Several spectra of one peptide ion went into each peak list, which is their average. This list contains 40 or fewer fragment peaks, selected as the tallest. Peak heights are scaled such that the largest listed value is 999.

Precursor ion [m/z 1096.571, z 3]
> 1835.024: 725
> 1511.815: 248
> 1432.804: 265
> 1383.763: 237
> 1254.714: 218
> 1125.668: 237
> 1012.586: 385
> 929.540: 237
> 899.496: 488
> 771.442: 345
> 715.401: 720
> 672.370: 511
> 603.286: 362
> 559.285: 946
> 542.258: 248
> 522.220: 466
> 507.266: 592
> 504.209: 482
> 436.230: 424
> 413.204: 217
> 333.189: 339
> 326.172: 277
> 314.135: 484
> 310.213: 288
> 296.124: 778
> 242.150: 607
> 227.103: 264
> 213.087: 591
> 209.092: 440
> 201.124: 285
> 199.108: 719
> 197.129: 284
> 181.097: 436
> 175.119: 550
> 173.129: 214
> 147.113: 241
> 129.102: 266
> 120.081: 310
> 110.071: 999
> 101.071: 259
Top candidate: EPPDTVVLGC[Carbamidomethyl]THFPLLQEELLQVLPEGTR
ID confidence: 90%
Close rivals: -
Mods: carbamidomethylation on C10
Formula: C147H235N37O46S
Calculated monoisotopic mass: 3286.6908 Da
Species: Escherichia coli
Marked peaks: imm. Q at 101.071, imm. H at 110.071, imm. F at 120.081, internal-TV-CO at 173.129, y1 at 175.119, a2 at 199.108, internal-TV at 201.124, b2-H2O at 209.092, internal-PD at 213.087, b2 at 227.103, internal-LQ at 242.150, internal-PDT-H2O at 296.124, internal-VLP at 310.213, internal-PDT at 314.135, y3 at 333.189, internal-PDTV at 413.204, b5-H2O at 522.220, y5-NH3 at 542.258, y5 at 559.285, y6 at 672.370, y7 at 771.442, y8 at 899.496, y9 at 1012.586, y10 at 1125.668, y11 at 1254.714, y12 at 1383.763, y13 at 1511.815, y16 at 1835.024

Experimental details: The sample derives from Escherichia coli. Ion dissociation was performed by HCD.